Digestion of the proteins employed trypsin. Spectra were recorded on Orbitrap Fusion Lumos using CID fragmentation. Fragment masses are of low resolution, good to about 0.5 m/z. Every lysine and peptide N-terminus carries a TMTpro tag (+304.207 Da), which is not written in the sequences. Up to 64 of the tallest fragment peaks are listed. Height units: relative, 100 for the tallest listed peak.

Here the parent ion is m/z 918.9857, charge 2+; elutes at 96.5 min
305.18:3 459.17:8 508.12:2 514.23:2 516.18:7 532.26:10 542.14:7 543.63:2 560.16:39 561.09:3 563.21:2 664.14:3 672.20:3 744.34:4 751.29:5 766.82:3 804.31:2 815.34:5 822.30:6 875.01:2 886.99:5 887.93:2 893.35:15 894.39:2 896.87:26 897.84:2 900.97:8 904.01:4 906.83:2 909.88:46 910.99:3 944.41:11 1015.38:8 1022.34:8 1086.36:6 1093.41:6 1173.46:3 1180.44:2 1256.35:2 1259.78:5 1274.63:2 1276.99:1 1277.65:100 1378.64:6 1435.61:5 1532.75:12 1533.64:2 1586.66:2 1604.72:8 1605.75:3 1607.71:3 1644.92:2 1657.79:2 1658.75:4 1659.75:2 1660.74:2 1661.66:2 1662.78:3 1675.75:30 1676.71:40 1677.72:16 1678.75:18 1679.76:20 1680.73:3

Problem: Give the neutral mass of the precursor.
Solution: Computed: 1835.957 Da. Method: (m/z − 1.00728) × 2.

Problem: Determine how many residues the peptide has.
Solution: It contains 16 residues.

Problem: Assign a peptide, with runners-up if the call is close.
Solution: PGTPSAEAASTSSTLR - 0.99

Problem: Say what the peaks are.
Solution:
532.26  a(3)
542.14  b(3)-H2O
560.16  b(3)
561.09  b(3) 13C
563.21  y(5)
664.14  y(6)
744.34  b(5)
751.29  y(7)
804.31  y(8)-H2O
815.34  b(6)
822.30  y(8)
893.35  y(9)
894.39  y(9) 13C
909.88  prec-H2O^2
944.41  b(7)
1015.38  b(8)
1022.34  y(10)
1086.36  b(9)
1093.41  y(11)
1173.46  b(10)
1180.44  y(12)
1274.63  b(11)
1277.65  y(13)
1378.64  y(14)
1435.61  y(15)
1662.78  b(15)

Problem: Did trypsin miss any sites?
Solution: None present.

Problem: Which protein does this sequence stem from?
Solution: General transcription factor IIF subunit 1 (Gtf2f1, Q3THK3), residues 387 to 402.